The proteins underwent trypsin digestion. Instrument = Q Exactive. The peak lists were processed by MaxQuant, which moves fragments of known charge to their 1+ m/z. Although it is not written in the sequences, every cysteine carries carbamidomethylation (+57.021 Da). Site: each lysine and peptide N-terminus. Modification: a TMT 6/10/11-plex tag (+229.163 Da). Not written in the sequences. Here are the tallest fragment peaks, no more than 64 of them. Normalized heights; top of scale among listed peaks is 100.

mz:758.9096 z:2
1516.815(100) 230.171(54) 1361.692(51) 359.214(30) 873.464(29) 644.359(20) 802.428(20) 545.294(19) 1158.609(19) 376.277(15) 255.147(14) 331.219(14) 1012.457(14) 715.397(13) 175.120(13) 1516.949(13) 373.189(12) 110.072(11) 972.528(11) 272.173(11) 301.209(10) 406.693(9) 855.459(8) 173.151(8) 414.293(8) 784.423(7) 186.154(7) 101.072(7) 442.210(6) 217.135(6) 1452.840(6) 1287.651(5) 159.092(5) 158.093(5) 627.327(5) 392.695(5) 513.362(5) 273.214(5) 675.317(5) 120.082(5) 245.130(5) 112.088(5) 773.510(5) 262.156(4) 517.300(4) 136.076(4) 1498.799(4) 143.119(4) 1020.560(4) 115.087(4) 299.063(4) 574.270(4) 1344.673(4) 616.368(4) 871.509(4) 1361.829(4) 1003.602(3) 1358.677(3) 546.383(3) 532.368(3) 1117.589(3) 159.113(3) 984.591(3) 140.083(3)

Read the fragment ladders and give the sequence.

Given a precursor m/z of 758.9096 and a charge of 2+, the neutral mass equals 1515.805 Da.

y ladder from the C-terminus, baseline water + proton = 19.018:
y1 175.120: +156.102 = R
y2 272.173: +97.053 = P
y 972.528: +700.355 = an open gap
y 1158.609: +186.081 = W
MH+ exceeds the last y ion by 358.20, corresponding to E with the terminal +229.16

The b series is read from the N-terminus and starts from a proton (1.007):
b1 359.214: +358.207 = E with the terminal +229.16
b2 545.294: +186.080 = W
b3 644.359: +99.065 = V
b4 715.397: +71.038 = A
b5 802.428: +87.031 = S
b6 873.464: +71.036 = A
b8 1117.589: +244.125 = tentatively F + P, or L/I + M, order unknown
MH+ minus water minus the last b ion: 381.21 = an open gap

Joining the ladders at b 1117.589 and y 272.173: 128.06 = Q

So far the sequence reads EWVASA[244.125]QPR, with masses in place of the unread parts.

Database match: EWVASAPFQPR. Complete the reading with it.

The gap of 244.125 is PF, calculated 244.121.
The peptide's calculated mass is 1515.804 Da.

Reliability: firm, 99%
Explained peaks: 101.072 [Q immonium], 112.088 [R-NH3 immonium], 120.082 [F immonium], 158.093 [y1-NH3], 159.092 [W immonium], 175.120 [y1], 230.171 [tag ion], 255.147 [y2-NH3], 272.173 [y2], 331.219 [a1], 359.214 [b1], 373.189 [PFQ internal], 517.300 [a2], 545.294 [b2], 616.368 [a3], 627.327 [y5-NH3], 644.359 [b3], 715.397 [b4], 784.423 [b5-H2O], 802.428 [b5], 855.459 [b6-H2O], 873.464 [b6], 972.528 [y9], 1117.589 [b8], 1158.609 [y10], 1516.815 [precursor]